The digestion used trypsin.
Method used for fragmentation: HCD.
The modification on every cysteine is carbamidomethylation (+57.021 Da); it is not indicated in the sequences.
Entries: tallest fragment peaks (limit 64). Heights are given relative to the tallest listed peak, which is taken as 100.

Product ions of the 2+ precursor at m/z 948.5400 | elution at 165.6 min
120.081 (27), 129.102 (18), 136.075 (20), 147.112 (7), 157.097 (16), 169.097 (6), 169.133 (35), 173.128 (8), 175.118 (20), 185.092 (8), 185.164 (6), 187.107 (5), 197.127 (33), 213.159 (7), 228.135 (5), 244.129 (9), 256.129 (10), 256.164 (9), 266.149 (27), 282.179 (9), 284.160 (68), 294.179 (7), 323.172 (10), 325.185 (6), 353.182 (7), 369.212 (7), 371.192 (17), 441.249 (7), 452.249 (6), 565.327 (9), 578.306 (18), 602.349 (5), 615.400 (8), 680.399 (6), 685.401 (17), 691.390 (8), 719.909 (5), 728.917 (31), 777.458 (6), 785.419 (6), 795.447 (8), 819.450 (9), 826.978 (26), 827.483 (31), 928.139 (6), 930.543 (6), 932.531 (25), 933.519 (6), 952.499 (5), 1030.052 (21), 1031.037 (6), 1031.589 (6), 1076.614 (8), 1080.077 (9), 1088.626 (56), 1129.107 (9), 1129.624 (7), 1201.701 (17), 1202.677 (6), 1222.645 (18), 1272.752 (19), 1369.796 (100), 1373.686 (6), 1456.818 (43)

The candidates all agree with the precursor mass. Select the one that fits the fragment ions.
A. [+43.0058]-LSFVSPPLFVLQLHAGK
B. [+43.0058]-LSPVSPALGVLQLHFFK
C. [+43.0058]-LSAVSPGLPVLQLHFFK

[+43.0058]-LSPVSPALGVLQLHFFK, choice B.

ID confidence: 0.99
Fragment matches: 1369.796 -> y12; 284.160 -> int SPV; 1088.626 -> y9; 1456.818 -> y13; 169.133 -> int PV-CO; 197.127 -> int PV; 827.483 -> y15 2+ isotope; 728.917 -> y13 2+; 266.149 -> int SPV-H2O; 120.081 -> imm(F); 826.978 -> y15 2+; 932.531 -> y7; 1272.752 -> y11; 129.102 -> a1; 578.306 -> y4; 371.192 -> int SPVS; 685.401 -> y12 2+; 1201.701 -> y10; 157.097 -> b1; 256.129 -> int SPA; 323.172 -> b3-H2O; 819.450 -> y6; 244.129 -> b2; 282.179 -> int PAL; 185.092 -> int SP; 691.390 -> y5; 294.179 -> y2; 147.112 -> y1; 369.212 -> int SPAL; 213.159 -> int VL; 441.249 -> y3; 169.097 -> int PA; 185.164 -> int VL-CO; 452.249 -> int PVSPA; 719.909 -> b14-NH3 2+; 187.107 -> int VS